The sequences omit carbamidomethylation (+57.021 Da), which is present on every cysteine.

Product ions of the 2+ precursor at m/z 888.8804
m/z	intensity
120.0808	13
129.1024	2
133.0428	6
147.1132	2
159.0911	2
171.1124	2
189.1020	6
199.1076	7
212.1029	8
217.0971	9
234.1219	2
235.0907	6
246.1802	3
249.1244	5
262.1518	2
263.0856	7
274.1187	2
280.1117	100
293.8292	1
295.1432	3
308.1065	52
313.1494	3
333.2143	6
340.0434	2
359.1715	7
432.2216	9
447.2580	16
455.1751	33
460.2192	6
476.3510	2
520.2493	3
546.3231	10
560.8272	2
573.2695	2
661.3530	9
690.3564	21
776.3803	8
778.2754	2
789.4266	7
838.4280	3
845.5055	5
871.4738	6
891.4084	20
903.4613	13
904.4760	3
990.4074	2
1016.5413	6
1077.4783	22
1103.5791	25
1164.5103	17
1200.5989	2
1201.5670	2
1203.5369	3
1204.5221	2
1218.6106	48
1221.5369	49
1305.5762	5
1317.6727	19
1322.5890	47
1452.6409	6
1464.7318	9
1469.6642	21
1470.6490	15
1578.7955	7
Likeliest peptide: CFFTGSWDDDVNSVK
Confidence in the match: high, 99%
Modifications: only the fixed ones; Error: +0.1 ppm; Explained intensity: 62%; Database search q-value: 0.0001; Observed mass: 1775.746 Da
Peak assignments: Imm-F = 120.08 | y1-H2O = 129.10 | a1 = 133.04 | y1 = 147.11 | Imm-W = 159.09 | y2 = 246.18 | internal-FT = 249.12 | internal-SW = 274.12 | a2 = 280.11 | internal-FF = 295.14 | b2 = 308.11 | y3 = 333.21 | y4 = 447.26 | b3 = 455.18 | y5 = 546.32 | y6 = 661.35 | y7 = 776.38 | y8 = 891.41 | y9 = 1077.48 | y10 = 1164.51 | y11-H2O = 1203.54 | y11-NH3 = 1204.52 | y11 = 1221.54 | y12 = 1322.59 | y13-NH3 = 1452.64 | y13 = 1469.66

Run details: The study's record names Spodoptera frugiperda and Trichoplusia ni. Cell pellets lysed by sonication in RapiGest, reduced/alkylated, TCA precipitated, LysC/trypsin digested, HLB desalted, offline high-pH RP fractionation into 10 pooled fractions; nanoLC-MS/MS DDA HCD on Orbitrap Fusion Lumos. Experimental condition: strain: High Five; material: cells; extract: tryptic peptides, high pH reversed-phase prefractionated; method: MaxQuant Andromeda peak list, HCD FTMS. The digest was prepared with trypsin. Fragment peaks have been charge-reduced to 1+ wherever their charge could be determined.